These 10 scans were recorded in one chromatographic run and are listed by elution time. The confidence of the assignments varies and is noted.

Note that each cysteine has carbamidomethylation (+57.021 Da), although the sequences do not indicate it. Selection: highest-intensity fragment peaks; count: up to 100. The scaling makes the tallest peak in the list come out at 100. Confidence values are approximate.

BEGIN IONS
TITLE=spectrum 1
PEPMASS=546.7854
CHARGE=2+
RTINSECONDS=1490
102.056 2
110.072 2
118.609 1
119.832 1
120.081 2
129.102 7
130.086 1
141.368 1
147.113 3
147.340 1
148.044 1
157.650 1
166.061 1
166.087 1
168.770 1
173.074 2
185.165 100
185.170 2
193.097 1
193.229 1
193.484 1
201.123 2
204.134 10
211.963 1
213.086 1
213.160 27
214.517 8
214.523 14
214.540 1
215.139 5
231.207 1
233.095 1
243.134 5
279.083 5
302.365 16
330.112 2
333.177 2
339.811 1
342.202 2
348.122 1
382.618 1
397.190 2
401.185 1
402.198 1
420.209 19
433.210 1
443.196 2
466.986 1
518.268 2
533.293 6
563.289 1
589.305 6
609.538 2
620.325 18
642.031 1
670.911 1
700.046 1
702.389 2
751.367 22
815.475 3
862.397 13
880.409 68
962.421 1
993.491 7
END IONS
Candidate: VIEMSLSEGK (0.99)
Molecular formula: C46H81N11O17S; Theoretical neutral mass: 1091.5533 Da; Matched intensity: 76%; Bond coverage: 9 of 9; Residues the ladder does not order: none
Ion assignments:
185.165 a(2)+
880.409 y(8)+
213.160 b(2)+
751.367 y(7)+
420.209 y(4)+
620.325 y(6)+
862.397 y(8)-H2O+
204.134 y(2)+
129.102 y(1)-H2O+
993.491 y(9)+
533.293 y(5)+
243.134 internal IE
215.139 internal IE-CO
147.113 y(1)+
333.177 y(3)+
342.202 b(3)+
201.123 internal SL
102.056 E immonium
330.112 internal EMS-H2O
402.198 y(4)-H2O+
348.122 internal EMS
130.086 y(1)-NH3+

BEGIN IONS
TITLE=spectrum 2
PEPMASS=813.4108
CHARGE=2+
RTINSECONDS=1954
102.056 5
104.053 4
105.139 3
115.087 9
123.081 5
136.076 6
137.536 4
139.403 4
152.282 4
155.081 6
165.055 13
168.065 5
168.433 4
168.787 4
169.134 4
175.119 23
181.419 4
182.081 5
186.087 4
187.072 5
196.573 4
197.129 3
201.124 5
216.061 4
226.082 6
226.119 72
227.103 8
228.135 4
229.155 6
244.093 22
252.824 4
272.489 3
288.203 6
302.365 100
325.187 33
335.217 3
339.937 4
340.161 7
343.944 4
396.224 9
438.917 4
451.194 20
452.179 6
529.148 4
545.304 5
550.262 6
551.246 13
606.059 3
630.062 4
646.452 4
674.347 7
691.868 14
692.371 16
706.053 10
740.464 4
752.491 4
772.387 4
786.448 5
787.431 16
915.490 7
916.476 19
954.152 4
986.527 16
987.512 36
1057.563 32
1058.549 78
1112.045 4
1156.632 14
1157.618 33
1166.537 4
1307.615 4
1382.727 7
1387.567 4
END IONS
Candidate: ENPQVAAELEQQ(deam)IR (0.60); or ENPQVAAELEQ(deam)QIR (0.40)
The site of the modification is ambiguous.
Ion assignments under the best match:
1058.549 y(9)+
987.512 y(8)+
1157.618 y(10)+
325.187 internal PQV
175.119 y(1)+
244.093 b(2)+
451.194 b(4)-H2O+
916.476 y(7)+
787.431 y(6)+
692.371 y(12)++ iso1
691.868 y(12)++
551.246 b(5)-NH3+
396.224 internal PQVA
674.347 y(5)+
1382.727 y(12)+
340.161 internal NPQ
452.179 b(4)-NH3+
226.082 b(2)-H2O+
550.262 b(5)-H2O+
288.203 y(2)+
545.304 y(4)+
102.056 a(1)+

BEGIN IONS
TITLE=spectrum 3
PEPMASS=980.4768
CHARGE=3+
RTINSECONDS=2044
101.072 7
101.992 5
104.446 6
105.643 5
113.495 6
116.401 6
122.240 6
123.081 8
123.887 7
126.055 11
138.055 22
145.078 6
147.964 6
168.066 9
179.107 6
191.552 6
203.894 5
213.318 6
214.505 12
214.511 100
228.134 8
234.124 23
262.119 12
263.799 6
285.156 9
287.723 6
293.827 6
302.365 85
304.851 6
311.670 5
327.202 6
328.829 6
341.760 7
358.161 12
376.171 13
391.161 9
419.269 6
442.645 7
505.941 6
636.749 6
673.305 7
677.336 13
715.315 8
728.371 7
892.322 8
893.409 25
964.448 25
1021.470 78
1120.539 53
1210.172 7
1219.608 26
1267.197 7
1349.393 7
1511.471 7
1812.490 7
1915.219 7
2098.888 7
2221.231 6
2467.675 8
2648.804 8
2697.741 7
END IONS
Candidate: NFEQESPPHGNVVGVQVVGASETSAGWR selected as M+1 (0.90)
Molecular formula: C127H192N38O43; Theoretical neutral mass: 2937.4005 Da; Matched intensity: 36%; Bond coverage: 8 of 27; Residues the ladder does not order: N1-F2, Q4-Q16, S21-E22, T23-R28
Ion assignments:
1021.470 y(10)+
1120.539 y(11)+
1219.608 y(12)+
964.448 y(9)+
893.409 y(8)+
234.124 a(2)+
677.336 y(6)+
262.119 b(2)+
285.156 internal GVQ
391.161 b(3)+
228.134 internal VGA
101.072 Q immonium
327.202 internal VQV

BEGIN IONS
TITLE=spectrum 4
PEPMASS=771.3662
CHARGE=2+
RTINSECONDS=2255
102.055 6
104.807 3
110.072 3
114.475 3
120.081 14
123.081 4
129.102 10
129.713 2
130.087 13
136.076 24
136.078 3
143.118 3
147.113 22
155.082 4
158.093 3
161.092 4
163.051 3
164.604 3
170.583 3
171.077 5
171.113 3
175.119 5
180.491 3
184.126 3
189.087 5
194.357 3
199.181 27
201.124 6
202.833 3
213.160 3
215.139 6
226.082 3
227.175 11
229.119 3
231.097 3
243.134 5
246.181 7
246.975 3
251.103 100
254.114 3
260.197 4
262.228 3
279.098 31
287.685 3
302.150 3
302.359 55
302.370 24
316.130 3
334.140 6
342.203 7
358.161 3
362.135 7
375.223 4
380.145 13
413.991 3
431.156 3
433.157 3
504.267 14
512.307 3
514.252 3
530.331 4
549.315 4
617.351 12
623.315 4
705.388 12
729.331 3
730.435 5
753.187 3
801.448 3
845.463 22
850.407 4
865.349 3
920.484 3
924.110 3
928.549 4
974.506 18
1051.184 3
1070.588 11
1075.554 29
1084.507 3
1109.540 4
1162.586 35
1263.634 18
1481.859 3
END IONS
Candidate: DYTSTEDILEEVK (0.99)
Molecular formula: C66H104N14O28; Theoretical neutral mass: 1540.7144 Da; Matched intensity: 65%; Bond coverage: 11 of 12; Residues the ladder does not order: D1-Y2
Ion assignments:
251.103 a(2)+
1162.586 y(10)+
279.098 b(2)+
1075.554 y(9)+
199.181 internal IL-CO
136.076 Y immonium
147.113 y(1)+
845.463 y(7)+
974.506 y(8)+
1263.634 y(11)+
504.267 y(4)+
380.145 b(3)+
130.087 y(1)-NH3+
617.351 y(5)+
227.175 internal IL
129.102 y(1)-H2O+
342.203 internal DIL
362.135 b(3)-H2O+
246.181 y(2)+
201.124 internal DI-CO
102.055 E immonium
215.139 internal LE-CO
171.077 internal TS-H2O
243.134 internal LE
189.087 internal TS
730.435 y(6)+
161.092 internal TS-CO
375.223 y(3)+
623.315 y(11)-H2O++
433.157 internal STED
229.119 internal DI
231.097 internal TE
358.161 internal EDI

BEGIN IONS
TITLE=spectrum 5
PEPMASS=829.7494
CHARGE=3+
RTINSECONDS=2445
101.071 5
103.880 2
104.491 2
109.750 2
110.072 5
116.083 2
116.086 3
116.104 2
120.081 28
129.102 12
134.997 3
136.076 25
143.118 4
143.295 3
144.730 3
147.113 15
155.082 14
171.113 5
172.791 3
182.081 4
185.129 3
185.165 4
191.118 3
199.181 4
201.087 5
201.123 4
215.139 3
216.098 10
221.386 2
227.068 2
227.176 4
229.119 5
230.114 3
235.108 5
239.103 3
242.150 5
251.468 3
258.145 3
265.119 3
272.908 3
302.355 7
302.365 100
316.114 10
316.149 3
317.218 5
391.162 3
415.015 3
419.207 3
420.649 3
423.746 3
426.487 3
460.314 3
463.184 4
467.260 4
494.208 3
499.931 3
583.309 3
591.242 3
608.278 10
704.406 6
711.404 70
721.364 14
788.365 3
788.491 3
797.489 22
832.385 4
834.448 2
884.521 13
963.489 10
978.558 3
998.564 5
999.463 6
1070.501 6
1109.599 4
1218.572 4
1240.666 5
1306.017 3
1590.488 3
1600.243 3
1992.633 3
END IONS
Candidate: HNNEIILEVCDN(deam)GPGIPPELQK (0.65); or HNNEIILEVCDNGPGIPPELQK selected as M+1 (0.25)
Either deamidation, or the instrument picked a heavier isotope.
Ion assignments under the best match:
711.404 y(6)+
147.113 y(1)+
721.364 b(6)+
129.102 y(1)-H2O+
963.489 b(8)+
608.278 b(5)+
101.071 Q immonium
110.072 H immonium
978.558 y(9)+
258.145 y(2)-NH3+
834.448 b(7)+

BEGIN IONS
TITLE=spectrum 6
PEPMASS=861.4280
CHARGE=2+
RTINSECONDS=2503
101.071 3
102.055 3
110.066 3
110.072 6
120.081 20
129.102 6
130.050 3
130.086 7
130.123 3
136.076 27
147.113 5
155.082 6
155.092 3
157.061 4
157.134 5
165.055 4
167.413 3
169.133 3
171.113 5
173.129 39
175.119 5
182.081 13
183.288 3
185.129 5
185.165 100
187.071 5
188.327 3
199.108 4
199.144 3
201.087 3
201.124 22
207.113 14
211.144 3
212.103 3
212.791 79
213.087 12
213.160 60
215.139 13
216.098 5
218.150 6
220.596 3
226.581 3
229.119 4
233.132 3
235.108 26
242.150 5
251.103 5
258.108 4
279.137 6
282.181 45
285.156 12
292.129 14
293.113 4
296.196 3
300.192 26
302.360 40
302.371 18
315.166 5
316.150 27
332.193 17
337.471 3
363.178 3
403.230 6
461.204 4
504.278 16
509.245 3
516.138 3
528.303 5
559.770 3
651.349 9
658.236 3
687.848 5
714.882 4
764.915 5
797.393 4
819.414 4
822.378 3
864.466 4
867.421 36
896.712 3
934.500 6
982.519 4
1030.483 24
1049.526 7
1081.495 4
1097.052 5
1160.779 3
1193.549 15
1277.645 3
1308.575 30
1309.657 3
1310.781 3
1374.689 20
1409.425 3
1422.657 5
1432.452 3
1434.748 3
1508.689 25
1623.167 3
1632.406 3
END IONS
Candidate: VISIDYYSEFTANAK selected as M+1 (0.99)
Molecular formula: C79H117N17O26; Theoretical neutral mass: 1719.8356 Da; Matched intensity: 50%; Bond coverage: 12 of 14; Residues the ladder does not order: V1-I2, S8-E9
Ion assignments:
185.165 a(2)+
213.160 b(2)+
282.181 b(3)-H2O+
867.421 y(8)+
1308.575 y(11)+
136.076 Y immonium
316.150 internal SID
300.192 b(3)+
1508.689 y(13)+
1030.483 y(9)+
201.124 y(2)-NH3+
120.081 F immonium
332.193 y(3)+
504.278 y(5)+
1193.549 y(10)+
651.349 y(6)+
130.086 y(1)-NH3+
403.230 y(4)+
129.102 y(1)-H2O+
218.150 y(2)+
315.166 y(3)-NH3+
528.303 b(5)+
251.103 internal YS
147.113 y(1)+
229.119 internal ID
102.055 E immonium

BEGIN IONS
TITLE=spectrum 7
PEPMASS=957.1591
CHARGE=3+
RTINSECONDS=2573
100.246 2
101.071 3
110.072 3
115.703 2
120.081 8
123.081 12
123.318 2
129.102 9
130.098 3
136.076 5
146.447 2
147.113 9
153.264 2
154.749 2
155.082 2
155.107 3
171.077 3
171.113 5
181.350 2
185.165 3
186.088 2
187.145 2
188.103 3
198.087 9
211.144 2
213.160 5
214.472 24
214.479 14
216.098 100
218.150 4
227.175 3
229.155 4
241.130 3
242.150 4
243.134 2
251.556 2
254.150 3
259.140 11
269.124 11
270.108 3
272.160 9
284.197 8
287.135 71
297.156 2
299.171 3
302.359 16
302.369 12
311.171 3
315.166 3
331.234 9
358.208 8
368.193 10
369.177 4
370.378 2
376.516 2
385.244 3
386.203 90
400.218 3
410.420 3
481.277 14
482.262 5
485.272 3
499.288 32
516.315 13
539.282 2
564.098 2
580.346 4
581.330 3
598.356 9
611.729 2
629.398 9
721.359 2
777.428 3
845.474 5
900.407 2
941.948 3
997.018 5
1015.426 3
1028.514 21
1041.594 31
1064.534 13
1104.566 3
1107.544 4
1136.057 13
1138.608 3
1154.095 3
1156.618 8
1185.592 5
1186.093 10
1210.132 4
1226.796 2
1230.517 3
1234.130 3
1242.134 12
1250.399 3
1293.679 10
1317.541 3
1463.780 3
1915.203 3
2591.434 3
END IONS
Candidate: NTAVIVGSAPSFM(ox)NGIHDPVSELGQLAK selected as M+1 (0.99)
Molecular formula: C125H202N34O41S; Theoretical neutral mass: 2867.4487 Da; Matched intensity: 75%; Bond coverage: 17 of 27; Residues the ladder does not order: N1-T2, S8-A9, P10-N14, G15-I16, P19-V20, S21-E22, G24-Q25
Ion assignments:
216.098 b(2)+
386.203 b(4)+
287.135 b(3)+
499.288 b(5)+
1041.594 y(10)+
1028.514 y(19)++
481.277 b(5)-H2O+
1136.057 y(22)++
516.315 y(5)+
1242.134 y(24)++
259.140 a(3)+
269.124 b(3)-H2O+
1293.679 y(12)+
368.193 b(4)-H2O+
1186.093 y(23)++ iso1
598.356 b(6)+
198.087 b(2)-H2O+
147.113 y(1)+
629.398 y(6)+
331.234 y(3)+
272.160 internal TAV
129.102 y(1)-H2O+
358.208 a(4)+
120.081 F immonium
1156.618 y(11)+
284.197 internal AVI
845.474 y(8)+
171.113 internal AV
482.262 b(5)-NH3+
1185.592 y(23)++
213.160 internal VI
1210.132 y(24)-CH4SO++
369.177 b(4)-NH3+
242.150 internal QL
218.150 y(2)+
580.346 b(6)-H2O+
1107.544 y(21)++
185.165 internal VI-CO
101.071 Q immonium
299.171 internal LGQ
188.103 a(2)+
581.330 b(6)-NH3+
254.150 internal TAV-H2O
270.108 b(3)-NH3+
1463.780 y(14)+
110.072 H immonium
385.244 internal TAVI
315.166 internal VGSA
1138.608 y(11)-H2O+
186.088 internal GQ
243.134 internal EL

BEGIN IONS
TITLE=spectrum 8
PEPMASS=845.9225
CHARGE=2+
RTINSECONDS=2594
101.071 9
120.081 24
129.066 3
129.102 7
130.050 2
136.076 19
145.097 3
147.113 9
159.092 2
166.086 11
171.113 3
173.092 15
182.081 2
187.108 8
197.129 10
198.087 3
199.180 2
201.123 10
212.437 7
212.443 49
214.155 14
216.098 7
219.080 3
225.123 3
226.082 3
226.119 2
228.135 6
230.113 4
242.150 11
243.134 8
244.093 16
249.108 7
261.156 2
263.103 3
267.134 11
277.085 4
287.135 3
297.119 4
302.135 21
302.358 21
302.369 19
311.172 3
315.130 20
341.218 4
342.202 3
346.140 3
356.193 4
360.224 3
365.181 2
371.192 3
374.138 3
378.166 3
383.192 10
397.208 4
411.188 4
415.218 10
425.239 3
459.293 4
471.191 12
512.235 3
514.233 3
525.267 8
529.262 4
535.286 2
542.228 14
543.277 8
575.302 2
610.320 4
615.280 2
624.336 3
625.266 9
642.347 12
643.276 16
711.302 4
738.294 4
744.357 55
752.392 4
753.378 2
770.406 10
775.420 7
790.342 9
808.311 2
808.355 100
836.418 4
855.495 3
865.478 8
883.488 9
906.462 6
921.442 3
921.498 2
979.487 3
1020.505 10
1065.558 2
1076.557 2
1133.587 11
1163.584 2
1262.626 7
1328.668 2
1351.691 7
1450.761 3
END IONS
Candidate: TAEIQVQLPPEM(ox)ATF (0.99)
Molecular formula: C75H119N17O25S; Theoretical neutral mass: 1689.8284 Da; Matched intensity: 48%; Bond coverage: 10 of 14; Residues the ladder does not order: T1-A2, P10-A13
Ion assignments:
808.355 y(7)+
744.357 y(7)-CH4SO+
120.081 F immonium
302.135 b(3)+
643.276 internal PPEM(ox)AT
173.092 b(2)+
542.228 internal PPEM(ox)A
642.347 b(6)+
471.191 internal PPEM(ox)
267.134 y(2)+
166.086 y(1)+
415.218 b(4)+
770.406 b(7)+
790.342 y(7)-H2O+
883.488 b(8)+
101.071 Q immonium
543.277 b(5)+
525.267 b(5)-H2O+
865.478 b(8)-H2O+
711.302 y(6)+
752.392 b(7)-H2O+
341.218 internal IQV
356.193 internal QVQ
397.208 b(4)-H2O+
921.442 y(8)+
855.495 a(8)+
624.336 b(6)-H2O+
371.192 internal EIQ
374.138 internal PEM(ox)
145.097 a(2)+
753.378 b(7)-NH3+

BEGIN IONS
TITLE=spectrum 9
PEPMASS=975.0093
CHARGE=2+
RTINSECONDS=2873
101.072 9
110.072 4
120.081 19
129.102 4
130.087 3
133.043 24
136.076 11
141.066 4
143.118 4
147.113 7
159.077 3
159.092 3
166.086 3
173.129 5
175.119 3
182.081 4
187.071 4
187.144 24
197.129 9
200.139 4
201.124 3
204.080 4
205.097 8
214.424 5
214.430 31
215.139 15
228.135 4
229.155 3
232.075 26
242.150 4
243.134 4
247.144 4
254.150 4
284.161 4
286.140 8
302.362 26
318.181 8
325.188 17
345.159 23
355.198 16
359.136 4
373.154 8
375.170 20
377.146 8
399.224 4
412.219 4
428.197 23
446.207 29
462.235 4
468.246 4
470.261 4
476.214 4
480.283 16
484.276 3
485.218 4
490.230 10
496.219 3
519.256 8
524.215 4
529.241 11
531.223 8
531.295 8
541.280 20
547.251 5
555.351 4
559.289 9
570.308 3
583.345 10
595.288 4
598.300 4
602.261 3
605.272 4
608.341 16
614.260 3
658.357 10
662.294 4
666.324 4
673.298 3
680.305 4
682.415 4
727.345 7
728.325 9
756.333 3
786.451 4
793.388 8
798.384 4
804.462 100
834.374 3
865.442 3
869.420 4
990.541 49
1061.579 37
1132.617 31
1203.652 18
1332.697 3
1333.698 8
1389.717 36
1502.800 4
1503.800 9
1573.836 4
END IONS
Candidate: TICALGEAAAWPVQSFVK selected as M+1 (0.99)
Molecular formula: C89H138N22O25S; Theoretical neutral mass: 1946.9924 Da; Matched intensity: 68%; Bond coverage: 13 of 17; Residues the ladder does not order: T1-I2, P12-V13, S15-V17
Ion assignments:
804.462 y(7)+
990.541 y(8)+
1061.579 y(9)+
1389.717 y(13)+
1132.617 y(10)+
446.207 b(4)+
232.075 internal CA
187.144 a(2)+
133.043 C(cam) immonium
345.159 internal ICA
428.197 b(4)-H2O+
375.170 b(3)+
541.280 b(5)-H2O+
120.081 F immonium
1203.652 y(11)+
325.188 internal PVQ
608.341 y(5)+
480.283 y(4)+
215.139 b(2)+
658.357 internal PVQSFV
559.289 b(5)+
101.072 Q immonium
197.129 b(2)-H2O+
1503.800 y(14)+ iso1
531.295 y(9)++
1333.698 y(12)+ iso1
147.113 y(1)+
727.345 b(7)-H2O+
187.071 internal GE
598.300 b(6)-H2O+
129.102 y(1)-H2O+
228.135 internal VQ
869.420 b(9)-H2O+
798.384 b(8)-H2O+
204.080 internal CA-CO
462.235 internal VQSF
786.451 y(7)-H2O+
242.150 internal ALG
200.139 internal VQ-CO
1573.836 y(15)+
247.144 internal FV
1502.800 y(14)+
412.219 internal PVQS
229.155 y(2)-NH3+
1332.697 y(12)+
159.077 internal GE-CO
159.092 W immonium
130.087 y(1)-NH3+

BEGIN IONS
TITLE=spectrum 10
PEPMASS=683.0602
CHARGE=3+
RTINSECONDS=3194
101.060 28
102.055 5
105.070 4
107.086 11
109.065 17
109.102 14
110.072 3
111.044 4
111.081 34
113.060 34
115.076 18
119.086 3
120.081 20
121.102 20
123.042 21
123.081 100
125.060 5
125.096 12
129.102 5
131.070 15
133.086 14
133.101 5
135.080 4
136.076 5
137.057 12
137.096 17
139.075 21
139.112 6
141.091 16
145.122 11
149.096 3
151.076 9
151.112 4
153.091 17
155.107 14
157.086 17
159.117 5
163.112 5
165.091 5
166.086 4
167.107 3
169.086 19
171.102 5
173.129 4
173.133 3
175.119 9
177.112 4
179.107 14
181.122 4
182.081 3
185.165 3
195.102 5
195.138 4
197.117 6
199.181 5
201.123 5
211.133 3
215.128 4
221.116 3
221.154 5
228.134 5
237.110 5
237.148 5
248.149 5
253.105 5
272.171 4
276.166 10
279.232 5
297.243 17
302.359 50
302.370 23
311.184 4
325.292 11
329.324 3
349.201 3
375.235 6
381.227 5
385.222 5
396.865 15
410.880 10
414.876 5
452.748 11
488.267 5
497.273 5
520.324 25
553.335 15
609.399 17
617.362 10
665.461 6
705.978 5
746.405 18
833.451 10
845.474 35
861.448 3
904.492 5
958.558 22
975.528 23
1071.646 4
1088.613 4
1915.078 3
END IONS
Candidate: HLLGVPSEAALIVEELVTR selected as M+1 (0.99)
Molecular formula: C92H156N24O28; Theoretical neutral mass: 2045.1521 Da; Matched intensity: 19%; Bond coverage: 12 of 18; Residues the ladder does not order: H1-G4, P6-E8, E15-L16
Ion assignments:
845.474 y(7)+
520.324 b(5)+
975.528 b(10)+
958.558 y(8)+
746.405 y(6)+
452.748 b(9)++
617.362 y(5)+
276.166 y(2)+
833.451 b(8)+
175.119 y(1)+
375.235 y(3)+
904.492 b(9)+
102.055 E immonium
488.267 b(10)++
1088.613 b(11)+
1071.646 y(9)+
211.133 b(4)++
110.072 H immonium

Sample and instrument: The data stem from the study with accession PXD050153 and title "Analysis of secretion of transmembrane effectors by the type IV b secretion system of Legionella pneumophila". The sample comes from Legionella pneumophila. The study asks how transmembrane-domain effectors of Legionella pneumophila are secreted by the type IVb (Dot/Icm) secretion system. Bacterial crude membranes were separated on a sucrose density gradient into 12 fractions, and fractions were analysed by in-gel digestion and LC-MS/MS to profile effector localisation. Some inner membrane samples were urea-extracted before analysis. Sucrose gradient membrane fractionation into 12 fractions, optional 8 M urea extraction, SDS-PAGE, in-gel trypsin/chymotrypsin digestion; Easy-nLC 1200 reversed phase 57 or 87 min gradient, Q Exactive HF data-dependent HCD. The digestion used trypsin. MS/MS fragmentation: HCD.